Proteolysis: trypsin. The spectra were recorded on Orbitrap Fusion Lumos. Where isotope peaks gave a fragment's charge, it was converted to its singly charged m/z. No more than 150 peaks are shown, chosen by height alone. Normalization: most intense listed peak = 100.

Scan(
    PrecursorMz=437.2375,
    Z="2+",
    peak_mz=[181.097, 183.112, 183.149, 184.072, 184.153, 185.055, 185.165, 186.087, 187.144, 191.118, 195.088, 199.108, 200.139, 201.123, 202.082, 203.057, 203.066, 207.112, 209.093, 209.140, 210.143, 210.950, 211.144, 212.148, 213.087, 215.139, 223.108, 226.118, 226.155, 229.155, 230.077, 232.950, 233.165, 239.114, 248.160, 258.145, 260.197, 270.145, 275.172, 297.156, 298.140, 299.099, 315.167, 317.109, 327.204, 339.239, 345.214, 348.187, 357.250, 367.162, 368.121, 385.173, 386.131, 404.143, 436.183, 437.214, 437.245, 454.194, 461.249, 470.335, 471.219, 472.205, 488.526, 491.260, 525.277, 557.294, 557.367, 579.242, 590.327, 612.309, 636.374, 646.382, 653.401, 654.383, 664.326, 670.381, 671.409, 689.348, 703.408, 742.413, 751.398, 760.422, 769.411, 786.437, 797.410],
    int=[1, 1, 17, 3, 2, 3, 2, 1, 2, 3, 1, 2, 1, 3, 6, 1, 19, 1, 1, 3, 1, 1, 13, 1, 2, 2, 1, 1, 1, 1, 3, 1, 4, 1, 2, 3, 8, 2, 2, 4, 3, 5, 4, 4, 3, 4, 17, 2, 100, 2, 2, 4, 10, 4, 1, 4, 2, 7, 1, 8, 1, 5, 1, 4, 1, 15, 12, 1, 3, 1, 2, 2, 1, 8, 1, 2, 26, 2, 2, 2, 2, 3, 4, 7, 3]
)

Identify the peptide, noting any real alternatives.
- SDNSIPIK (confidence 0.99)

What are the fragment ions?
183.11 [internal SI-H2O] | 183.15 [internal IP-CO] | 184.07 [internal NS-H2O] | 184.15 [internal IP-CO 13C] | 185.06 [b2-H2O] | 201.12 [internal SI] | 202.08 [internal NS] | 203.07 [b2] | 211.14 [internal IP] | 212.15 [internal IP 13C] | 230.08 [internal DN] | 260.20 [y2] | 297.16 [internal NSI-H2O] | 299.10 [b3-H2O] | 315.17 [internal NSI] | 317.11 [b3] | 327.20 [y6-H2O++] | 339.24 [y3-H2O] | 357.25 [y3] | 386.13 [b4-H2O] | 404.14 [b4] | 470.34 [y4] | 557.37 [y5] | 653.40 [y6-H2O] | 654.38 [y6-NH3] | 671.41 [y6] | 769.41 [y7-NH3] | 786.44 [y7]

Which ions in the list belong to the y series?
y2, y3, y4, y5, y6 and y7.

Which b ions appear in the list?
b2, b3 and b4.

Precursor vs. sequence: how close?
The mass error is +0.1 ppm, as the calculated m/z is 437.2374.